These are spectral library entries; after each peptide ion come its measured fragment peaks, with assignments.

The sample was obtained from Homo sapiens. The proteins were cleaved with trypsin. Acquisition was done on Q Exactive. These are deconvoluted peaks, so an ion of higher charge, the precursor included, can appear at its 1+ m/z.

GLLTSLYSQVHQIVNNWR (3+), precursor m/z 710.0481
{141.005, 7}
{143.116, 15} a2
{171.110, 14} b2
{197.126, 9} internal LT-H2O
{210.576, 7}
{215.137, 12} internal LT
{219.452, 8}
{233.162, 10}
{257.775, 7}
{284.159, 13}
{284.194, 10} b3
{296.979, 9}
{304.053, 10}
{450.263, 12}
{688.353, 18} y5
{742.348, 12}
{801.429, 15} y6
{922.971, 19} y15²⁺
{929.489, 19} y7
{1066.528, 31}
{1289.724, 16}
{1380.698, 30} y11
{1532.924, 13}
{1543.754, 55} y12
{1656.846, 38} y13
{1743.877, 100} y14
{1845.922, 72}
{2086.951, 15}
How sure: confident

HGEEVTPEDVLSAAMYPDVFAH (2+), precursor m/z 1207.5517
{156.076, 13} y1
{195.086, 3} b2
{213.086, 2} internal PD
{227.113, 5} y2
{306.118, 3} b3-H2O
{312.152, 3} internal PDV
{316.112, 2} internal GEE
{324.129, 2} b3
{374.177, 6} y3
{453.171, 7} b4
{473.249, 4} y4
{524.245, 3} a5
{530.259, 2} internal PDVFA
{552.238, 12} b5
{604.286, 1}
{625.294, 1} a6
{635.274, 10} b6-H2O
{653.286, 18} b6
{673.810, 2} b13-H2O²⁺
{685.327, 19} y6
{848.389, 9} y7
{879.378, 2} b8
{979.430, 5} y8
{994.405, 7} b9
{1050.471, 5} y9
{1093.484, 5} b10
{1121.505, 3} y10
{1198.539, 4} precursor-H2O²⁺
{1209.545, 3}
{1275.603, 2}
{1293.594, 1} b12
{1321.609, 2} y12
{1346.611, 1} b13-H2O
{1364.624, 5} b13
{1420.690, 3} y13
{1421.672, 3}
{1435.670, 9} b14
{1566.698, 6} b15
{1701.774, 3} a16
{1729.747, 11} b16
{1761.806, 27} y16
{1862.857, 9} y17
{1864.847, 1}
{1942.816, 3}
{2041.908, 2}
{2187.971, 1}
{2187.987, 3} b20
{2258.956, 2}
{2260.036, 4}
{2414.084, 100} precursor
How sure: confident